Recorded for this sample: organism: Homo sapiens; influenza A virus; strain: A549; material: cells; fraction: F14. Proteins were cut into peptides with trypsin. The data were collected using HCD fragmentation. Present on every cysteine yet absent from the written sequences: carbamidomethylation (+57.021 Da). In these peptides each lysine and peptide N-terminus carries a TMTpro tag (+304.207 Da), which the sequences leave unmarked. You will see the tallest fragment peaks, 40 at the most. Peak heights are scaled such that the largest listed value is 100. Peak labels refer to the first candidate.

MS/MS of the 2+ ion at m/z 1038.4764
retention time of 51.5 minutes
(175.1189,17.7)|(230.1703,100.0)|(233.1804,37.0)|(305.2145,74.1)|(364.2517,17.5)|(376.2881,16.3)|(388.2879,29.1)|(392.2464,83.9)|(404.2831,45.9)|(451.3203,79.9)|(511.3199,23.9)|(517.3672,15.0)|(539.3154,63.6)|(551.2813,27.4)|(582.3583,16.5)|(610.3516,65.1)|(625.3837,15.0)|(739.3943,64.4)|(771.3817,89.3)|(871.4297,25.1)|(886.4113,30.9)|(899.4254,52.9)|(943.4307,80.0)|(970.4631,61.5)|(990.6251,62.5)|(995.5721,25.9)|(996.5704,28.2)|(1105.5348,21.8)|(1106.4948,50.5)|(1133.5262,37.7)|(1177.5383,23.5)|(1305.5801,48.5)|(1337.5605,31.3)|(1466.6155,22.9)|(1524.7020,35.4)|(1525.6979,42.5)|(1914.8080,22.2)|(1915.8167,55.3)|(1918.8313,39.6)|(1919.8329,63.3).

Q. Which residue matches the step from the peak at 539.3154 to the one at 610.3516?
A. Observed 71.0362, residue mass 71.0371, matched to alanine (A).

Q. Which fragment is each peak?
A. 451.3203 [y1 +K] | 771.3817 [y3 +CC] | 886.4113 [y4 +D] | 943.4307 [y5 +G] | 1106.4948 [y6 +Y] | 1177.5383 [y7 +A] | 1337.5605 [y8 +C] | 1466.6155 [y9 +E] | 392.2464 [b1 +S] | 539.3154 [b2 +F] | 610.3516 [b3 +A] | 739.3943 [b4 +E] | 899.4254 [b5 +C] | 970.4631 [b6 +A] | 1133.5262 [b7 +Y] | 1305.5801 [b9 +GD] | 364.2517 [a1] | 511.3199 [a2] | 582.3583 [a3] | 871.4297 [a5] | 1105.5348 [a7] | 305.2145 [cleaved tag]

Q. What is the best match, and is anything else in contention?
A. {"SFAECAYGDCCK": 0.99}

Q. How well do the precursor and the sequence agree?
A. m/z calculated: 1038.4777. Resulting error: -1.2 ppm.

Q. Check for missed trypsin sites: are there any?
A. Count: 0.

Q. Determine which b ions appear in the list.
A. b1, b2, b3, b4, b5, b6, b7 and b9.